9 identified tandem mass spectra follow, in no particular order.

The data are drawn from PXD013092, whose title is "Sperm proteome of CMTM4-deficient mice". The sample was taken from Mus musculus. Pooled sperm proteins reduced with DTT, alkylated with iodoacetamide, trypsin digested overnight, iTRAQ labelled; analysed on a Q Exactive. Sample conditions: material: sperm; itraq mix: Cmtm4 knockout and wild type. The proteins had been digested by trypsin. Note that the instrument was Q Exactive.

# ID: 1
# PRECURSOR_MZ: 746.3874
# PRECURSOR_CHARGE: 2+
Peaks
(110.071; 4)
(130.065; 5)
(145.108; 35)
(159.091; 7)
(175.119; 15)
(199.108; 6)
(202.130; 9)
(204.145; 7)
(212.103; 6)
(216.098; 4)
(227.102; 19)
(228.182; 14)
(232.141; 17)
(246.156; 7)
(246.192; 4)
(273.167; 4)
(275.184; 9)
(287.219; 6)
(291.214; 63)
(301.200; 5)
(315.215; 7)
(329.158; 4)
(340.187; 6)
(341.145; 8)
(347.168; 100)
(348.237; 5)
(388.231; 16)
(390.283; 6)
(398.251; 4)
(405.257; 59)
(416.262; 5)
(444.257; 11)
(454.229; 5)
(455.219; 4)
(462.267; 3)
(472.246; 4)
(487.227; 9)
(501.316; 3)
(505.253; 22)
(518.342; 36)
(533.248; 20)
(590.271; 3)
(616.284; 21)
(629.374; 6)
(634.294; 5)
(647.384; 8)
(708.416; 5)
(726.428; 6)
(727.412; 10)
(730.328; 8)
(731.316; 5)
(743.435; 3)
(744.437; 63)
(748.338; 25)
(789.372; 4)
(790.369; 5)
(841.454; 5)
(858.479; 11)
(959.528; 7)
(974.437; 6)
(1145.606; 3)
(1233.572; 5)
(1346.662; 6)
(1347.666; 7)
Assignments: 347.17 [b2] | 744.44 [y5] | 291.21 [y1] | 405.26 [y2] | 518.34 [y3] | 145.11 [intact tag] | 748.34 [b5] | 505.25 [a3] | 616.28 [b4-H2O] | 533.25 [b3] | 227.10 [PE internal] | 232.14 [b1] | 388.23 [y2-NH3] | 858.48 [y6] | 727.41 [y5-NH3] | 341.15 [NPE internal] | 647.38 [y4] | 730.33 [b5-H2O] | 959.53 [y7] | 204.15 [a1] | 159.09 [immonium W] | 974.44 [b7] | 340.19 [PEI internal] | 629.37 [y4-H2O] | 726.43 [y5-H2O] | 199.11 [PE-CO internal] | 212.10 [NP internal] | 634.29 [b4] | 841.45 [y6-NH3] | 454.23 [NPEI internal] | 731.32 [b5-NH3] | 329.16 [b2-H2O] | 216.10 [TN internal] | 501.32 [y3-NH3] | 1145.61 [y8]
Leading candidate: [+144.1021]-SDWTNPEINK[+144.1021] - 99%
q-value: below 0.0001

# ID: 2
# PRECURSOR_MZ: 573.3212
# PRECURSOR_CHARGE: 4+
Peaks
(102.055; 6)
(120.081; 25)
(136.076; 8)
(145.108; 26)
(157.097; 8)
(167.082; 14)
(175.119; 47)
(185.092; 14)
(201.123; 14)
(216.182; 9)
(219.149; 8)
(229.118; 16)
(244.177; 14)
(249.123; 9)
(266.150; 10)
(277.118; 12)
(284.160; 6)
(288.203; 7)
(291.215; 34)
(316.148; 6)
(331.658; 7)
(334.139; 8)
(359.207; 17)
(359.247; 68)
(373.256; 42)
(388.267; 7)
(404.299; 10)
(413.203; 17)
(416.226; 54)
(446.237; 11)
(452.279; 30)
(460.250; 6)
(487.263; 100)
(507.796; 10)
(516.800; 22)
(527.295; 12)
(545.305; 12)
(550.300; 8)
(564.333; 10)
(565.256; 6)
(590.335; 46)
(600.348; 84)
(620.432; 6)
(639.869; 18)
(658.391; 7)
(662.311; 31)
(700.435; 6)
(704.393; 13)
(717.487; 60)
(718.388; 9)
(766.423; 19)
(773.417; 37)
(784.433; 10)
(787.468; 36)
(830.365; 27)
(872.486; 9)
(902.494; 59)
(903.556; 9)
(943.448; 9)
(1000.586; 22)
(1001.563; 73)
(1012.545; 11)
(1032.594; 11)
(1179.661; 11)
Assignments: 487.26 [b4] | 600.35 [b5] | 359.25 [y4++] | 717.49 [y4] | 416.23 [b3] | 590.34 [y8++] | 291.22 [y1] | 452.28 [y6++] | 145.11 [intact tag] | 120.08 [immonium F] | 516.80 [y7++] | 766.42 [b7-H2O] | 639.87 [y9++] | 413.20 [PSVE internal] | 229.12 [VE internal] | 167.08 [PS-H2O internal] | 185.09 [PS internal] | 201.12 [VE-CO internal] | 244.18 [b1] | 704.39 [y10++] | 277.12 [FE internal] | 1032.59 [y7] | 1179.66 [y8] | 1012.55 [b9] | 507.80 [y7-H2O++] | 784.43 [b7] | 266.15 [PSV-H2O internal] | 216.18 [a1] | 903.56 [y6] | 249.12 [FE-CO internal] | 157.10 [PS-CO internal] | 334.14 [FEG internal] | 284.16 [PSV internal] | 620.43 [y3] | 316.15 [SVE internal] | 102.06 [immonium E]
Leading candidate: [+144.1021]-VGDAIPSVEVFEGEPGK[+144.1021]K[+144.1021] - 99%
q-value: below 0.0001

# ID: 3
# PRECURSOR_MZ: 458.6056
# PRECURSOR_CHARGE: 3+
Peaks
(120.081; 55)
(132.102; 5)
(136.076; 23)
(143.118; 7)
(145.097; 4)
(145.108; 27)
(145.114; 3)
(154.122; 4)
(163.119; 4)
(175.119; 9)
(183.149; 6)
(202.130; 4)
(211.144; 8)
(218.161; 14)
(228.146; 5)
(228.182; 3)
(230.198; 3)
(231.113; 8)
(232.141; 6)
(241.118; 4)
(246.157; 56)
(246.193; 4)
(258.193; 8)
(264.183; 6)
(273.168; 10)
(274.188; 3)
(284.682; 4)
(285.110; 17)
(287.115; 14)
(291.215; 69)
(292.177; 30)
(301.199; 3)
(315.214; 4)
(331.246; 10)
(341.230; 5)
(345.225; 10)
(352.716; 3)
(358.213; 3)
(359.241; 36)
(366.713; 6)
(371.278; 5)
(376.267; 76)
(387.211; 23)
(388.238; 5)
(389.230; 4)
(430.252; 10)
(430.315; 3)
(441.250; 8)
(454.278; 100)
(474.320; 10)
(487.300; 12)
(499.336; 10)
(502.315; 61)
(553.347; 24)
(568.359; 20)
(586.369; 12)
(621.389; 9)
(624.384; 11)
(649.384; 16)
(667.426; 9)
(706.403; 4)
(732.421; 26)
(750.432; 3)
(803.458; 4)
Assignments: 454.28 [y2] | 291.22 [y1] | 502.32 [b3] | 120.08 [immonium F] | 292.18 [b1] | 145.11 [intact tag] | 732.42 [b5-H2O] | 553.35 [y3] | 136.08 [immonium Y] | 649.38 [b4] | 624.38 [y4] | 474.32 [a3] | 621.39 [a4] | 211.14 [PL internal] | 264.18 [a1] | 183.15 [PL-CO internal] | 389.23 [b2] | 803.46 [b6-H2O] | 750.43 [b5] | 358.21 [PLF internal] | 274.19 [y1-NH3]
Leading candidate: [+144.1021]-FPLFTAVYK[+144.1021] - 99%
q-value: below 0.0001

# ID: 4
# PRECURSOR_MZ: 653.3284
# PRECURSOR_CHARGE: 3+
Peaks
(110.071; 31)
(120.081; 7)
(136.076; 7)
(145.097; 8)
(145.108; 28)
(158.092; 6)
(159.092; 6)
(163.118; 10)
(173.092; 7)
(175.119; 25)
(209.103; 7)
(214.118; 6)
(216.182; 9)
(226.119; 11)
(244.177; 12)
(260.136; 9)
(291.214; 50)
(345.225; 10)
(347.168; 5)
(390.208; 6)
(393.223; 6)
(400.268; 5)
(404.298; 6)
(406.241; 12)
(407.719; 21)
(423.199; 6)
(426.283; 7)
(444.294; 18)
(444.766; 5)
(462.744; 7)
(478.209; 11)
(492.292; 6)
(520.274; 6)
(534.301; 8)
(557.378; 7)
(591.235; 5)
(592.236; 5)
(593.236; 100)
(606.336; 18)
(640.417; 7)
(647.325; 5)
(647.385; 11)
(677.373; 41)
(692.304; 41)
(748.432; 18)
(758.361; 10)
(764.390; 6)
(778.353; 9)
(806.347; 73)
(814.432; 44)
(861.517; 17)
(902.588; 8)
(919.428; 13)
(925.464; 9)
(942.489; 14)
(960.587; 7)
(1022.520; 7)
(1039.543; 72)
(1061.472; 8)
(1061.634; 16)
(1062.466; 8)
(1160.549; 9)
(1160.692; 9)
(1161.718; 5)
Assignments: 593.24 [b4] | 806.35 [b6] | 1039.54 [y9] | 814.43 [y7] | 677.37 [y6] | 692.30 [b5] | 110.07 [immonium H] | 145.11 [intact tag] | 175.12 [y1] | 407.72 [y7++] | 606.34 [y5] | 942.49 [y8] | 919.43 [b7] | 226.12 [PQ internal] | 478.21 [b3] | 778.35 [a6] | 260.14 [b1] | 925.46 [y8-NH3] | 120.08 [immonium F] | 1022.52 [y9-NH3] | 209.10 [HA internal] | 158.09 [y1-NH3] | 393.22 [y3] | 520.27 [y9++] | 214.12 [VN internal] | 492.29 [y4] | 347.17 [b2] | 647.33 [prec-H2O+++]
Leading candidate: [+144.1021]-DSMDVNIPQHANVAFR - 99%
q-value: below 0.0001

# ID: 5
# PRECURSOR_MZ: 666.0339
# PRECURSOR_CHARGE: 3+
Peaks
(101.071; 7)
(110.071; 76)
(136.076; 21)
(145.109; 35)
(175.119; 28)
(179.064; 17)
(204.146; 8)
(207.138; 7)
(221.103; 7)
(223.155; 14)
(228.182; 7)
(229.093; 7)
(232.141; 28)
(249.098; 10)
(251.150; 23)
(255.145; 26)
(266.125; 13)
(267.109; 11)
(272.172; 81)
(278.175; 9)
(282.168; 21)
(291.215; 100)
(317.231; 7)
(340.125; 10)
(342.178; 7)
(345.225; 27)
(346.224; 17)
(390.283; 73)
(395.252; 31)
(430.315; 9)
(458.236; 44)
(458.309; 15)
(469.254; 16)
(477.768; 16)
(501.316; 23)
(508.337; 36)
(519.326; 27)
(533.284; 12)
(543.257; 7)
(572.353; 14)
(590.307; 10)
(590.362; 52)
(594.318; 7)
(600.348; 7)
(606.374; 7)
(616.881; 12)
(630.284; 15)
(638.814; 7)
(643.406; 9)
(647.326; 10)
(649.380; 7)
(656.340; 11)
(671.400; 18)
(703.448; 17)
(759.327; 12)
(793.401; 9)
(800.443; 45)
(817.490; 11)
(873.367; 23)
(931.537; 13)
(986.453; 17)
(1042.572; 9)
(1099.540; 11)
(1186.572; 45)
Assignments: 291.22 [y1] | 110.07 [immonium H] | 390.28 [y2] | 590.36 [y4] | 800.44 [b5] | 508.34 [b3] | 145.11 [intact tag] | 395.25 [b2] | 519.33 [y3] | 501.32 [y3-H2O] | 282.17 [b1] | 136.08 [immonium Y] | 671.40 [b4] | 703.45 [y5] | 469.25 [b6++] | 572.35 [y4-H2O] | 931.54 [y7] | 266.13 [HQ internal] | 533.28 [b7++] | 267.11 [EH internal] | 817.49 [y6] | 647.33 [b9++] | 249.10 [EH-H2O internal] | 590.31 [b8++] | 643.41 [a4] | 1042.57 [y8-NH3] | 101.07 [immonium Q] | 638.81 [b9-NH3++] | 342.18 [NNL internal] | 229.09 [NN internal] | 543.26 [LYEH internal]
Leading candidate: [+144.1021]-HLLYEHQNNLAEVK[+144.1021] - 99%
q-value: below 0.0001

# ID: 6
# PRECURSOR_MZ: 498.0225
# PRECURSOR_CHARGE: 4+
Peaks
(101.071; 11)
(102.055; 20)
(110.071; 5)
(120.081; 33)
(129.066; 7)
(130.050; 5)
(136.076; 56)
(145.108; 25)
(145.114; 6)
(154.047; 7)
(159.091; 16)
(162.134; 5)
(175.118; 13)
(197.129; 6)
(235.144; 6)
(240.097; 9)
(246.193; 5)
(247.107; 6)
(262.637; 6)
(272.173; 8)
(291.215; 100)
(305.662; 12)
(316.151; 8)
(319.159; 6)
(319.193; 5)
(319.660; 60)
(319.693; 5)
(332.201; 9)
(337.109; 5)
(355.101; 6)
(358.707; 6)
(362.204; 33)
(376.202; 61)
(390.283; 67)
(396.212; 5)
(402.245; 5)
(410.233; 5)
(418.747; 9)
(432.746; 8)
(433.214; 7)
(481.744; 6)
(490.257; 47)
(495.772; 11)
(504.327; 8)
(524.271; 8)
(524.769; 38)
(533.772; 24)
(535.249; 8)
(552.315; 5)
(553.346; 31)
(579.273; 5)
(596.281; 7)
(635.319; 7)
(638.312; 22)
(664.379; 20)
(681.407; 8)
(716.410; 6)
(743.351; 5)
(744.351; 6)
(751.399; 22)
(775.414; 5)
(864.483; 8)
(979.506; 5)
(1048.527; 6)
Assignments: 291.22 [y1] | 390.28 [y2] | 376.20 [b5++] | 319.66 [b4++] | 136.08 [immonium Y] | 490.26 [b7++] | 524.77 [b8-H2O++] | 553.35 [y3] | 145.11 [intact tag] | 533.77 [b8++] | 638.31 [b4] | 751.40 [b5] | 102.06 [immonium E] | 664.38 [y4-NH3] | 101.07 [immonium Q] | 432.75 [b6++] | 681.41 [y4] | 524.27 [b3] | 316.15 [LDS internal] | 864.48 [b6] | 481.74 [b7-NH3++] | 1048.53 [b8-H2O] | 262.64 [b3++] | 110.07 [immonium H] | 979.51 [b7] | 396.21 [b2]
Leading candidate: [+144.1021]-NHQNLLDSLEQYVK[+144.1021] - 99%
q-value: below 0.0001

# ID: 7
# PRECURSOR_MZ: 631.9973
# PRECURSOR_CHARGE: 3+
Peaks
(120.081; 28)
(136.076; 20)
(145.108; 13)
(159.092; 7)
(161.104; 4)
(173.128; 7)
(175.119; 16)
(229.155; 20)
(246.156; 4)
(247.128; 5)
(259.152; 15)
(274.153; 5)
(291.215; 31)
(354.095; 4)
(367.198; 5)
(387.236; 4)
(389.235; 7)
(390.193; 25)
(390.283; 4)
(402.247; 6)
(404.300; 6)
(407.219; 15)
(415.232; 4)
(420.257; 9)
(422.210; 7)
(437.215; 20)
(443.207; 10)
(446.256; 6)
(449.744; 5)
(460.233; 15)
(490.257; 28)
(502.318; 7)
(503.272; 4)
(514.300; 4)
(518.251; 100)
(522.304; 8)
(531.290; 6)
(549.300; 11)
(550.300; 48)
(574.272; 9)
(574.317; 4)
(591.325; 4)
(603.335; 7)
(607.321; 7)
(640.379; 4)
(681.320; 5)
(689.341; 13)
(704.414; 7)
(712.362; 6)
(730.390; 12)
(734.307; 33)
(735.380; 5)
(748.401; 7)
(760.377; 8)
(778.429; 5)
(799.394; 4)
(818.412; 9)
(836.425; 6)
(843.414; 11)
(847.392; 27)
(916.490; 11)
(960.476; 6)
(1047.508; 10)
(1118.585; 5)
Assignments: 550.30 [b3] | 734.31 [y6] | 847.39 [y7] | 136.08 [immonium Y] | 437.22 [b2] | 175.12 [y1] | 460.23 [y4] | 145.11 [intact tag] | 730.39 [b5-H2O] | 916.49 [b7-H2O] | 1047.51 [y9] | 443.21 [y4-NH3] | 574.27 [y5] | 522.30 [a3] | 748.40 [b5] | 960.48 [y8] | 274.15 [b1] | 246.16 [a1]
Leading candidate: [+144.1021]-EYIPTVSILC[+57.0215]NPGMR - 90%
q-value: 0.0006

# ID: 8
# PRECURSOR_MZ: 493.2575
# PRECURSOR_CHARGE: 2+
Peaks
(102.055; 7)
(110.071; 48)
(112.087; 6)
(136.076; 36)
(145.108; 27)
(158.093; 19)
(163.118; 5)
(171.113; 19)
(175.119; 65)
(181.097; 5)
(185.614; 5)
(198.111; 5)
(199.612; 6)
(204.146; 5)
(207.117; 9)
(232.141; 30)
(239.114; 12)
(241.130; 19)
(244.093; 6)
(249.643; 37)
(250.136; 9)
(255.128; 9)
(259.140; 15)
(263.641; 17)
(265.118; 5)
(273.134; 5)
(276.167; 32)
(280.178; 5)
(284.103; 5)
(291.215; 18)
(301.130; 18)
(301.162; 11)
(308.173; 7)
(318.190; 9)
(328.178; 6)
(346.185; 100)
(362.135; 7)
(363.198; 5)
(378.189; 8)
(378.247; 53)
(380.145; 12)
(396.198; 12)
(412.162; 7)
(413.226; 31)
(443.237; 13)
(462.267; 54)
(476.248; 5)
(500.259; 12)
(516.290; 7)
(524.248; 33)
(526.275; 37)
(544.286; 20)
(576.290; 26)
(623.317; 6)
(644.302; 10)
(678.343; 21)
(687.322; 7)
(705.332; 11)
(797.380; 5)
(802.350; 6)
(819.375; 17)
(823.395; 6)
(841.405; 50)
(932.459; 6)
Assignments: 175.12 [y1] | 462.27 [y4] | 136.08 [immonium Y] | 524.25 [b3] | 276.17 [y2] | 145.11 [intact tag] | 678.34 [y6] | 158.09 [y1-NH3] | 259.14 [y2-NH3] | 308.17 [b1] | 623.32 [b4] | 112.09 [immonium R-NH3] | 363.20 [y3] | 280.18 [a1]
Leading candidate: [+144.1021]-YTDVSTR - 99%
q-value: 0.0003

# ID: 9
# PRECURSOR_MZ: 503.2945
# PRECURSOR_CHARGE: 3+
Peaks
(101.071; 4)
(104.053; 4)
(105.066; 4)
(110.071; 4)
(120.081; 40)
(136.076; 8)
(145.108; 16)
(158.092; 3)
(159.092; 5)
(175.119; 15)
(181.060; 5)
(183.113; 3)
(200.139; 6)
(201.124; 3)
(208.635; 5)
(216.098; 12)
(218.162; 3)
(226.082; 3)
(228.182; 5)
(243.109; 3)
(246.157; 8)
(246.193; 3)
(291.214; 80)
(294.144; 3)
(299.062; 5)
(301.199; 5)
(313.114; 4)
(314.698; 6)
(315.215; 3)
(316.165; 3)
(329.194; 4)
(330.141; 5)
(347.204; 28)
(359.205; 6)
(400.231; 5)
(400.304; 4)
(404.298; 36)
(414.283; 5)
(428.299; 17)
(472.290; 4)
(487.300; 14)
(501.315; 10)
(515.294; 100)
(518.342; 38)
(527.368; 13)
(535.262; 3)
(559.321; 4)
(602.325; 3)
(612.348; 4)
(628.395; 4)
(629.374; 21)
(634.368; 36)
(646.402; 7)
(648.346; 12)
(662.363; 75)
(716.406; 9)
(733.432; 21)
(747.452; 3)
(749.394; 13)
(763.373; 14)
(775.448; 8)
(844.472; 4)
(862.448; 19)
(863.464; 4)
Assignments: 515.29 [b4] | 291.21 [y1] | 662.36 [b5] | 120.08 [immonium F] | 518.34 [y3] | 404.30 [y2] | 634.37 [a5] | 347.20 [b2] | 733.43 [y5] | 629.37 [y4-NH3] | 145.11 [intact tag] | 487.30 [a4] | 216.10 [SQ internal] | 501.32 [y3-NH3] | 716.41 [y5-NH3] | 775.45 [b6] | 246.16 [b1] | 646.40 [y4] | 330.14 [SQN internal] | 844.47 [b7-H2O] | 101.07 [immonium Q] | 329.19 [b2-H2O] | 316.17 [PAF internal] | 747.45 [a6] | 201.12 [LS internal] | 183.11 [LS-H2O internal] | 243.11 [QN internal] | 218.16 [a1]
Leading candidate: [+144.1021]-TTPAFLSQNIK[+144.1021] - 99%
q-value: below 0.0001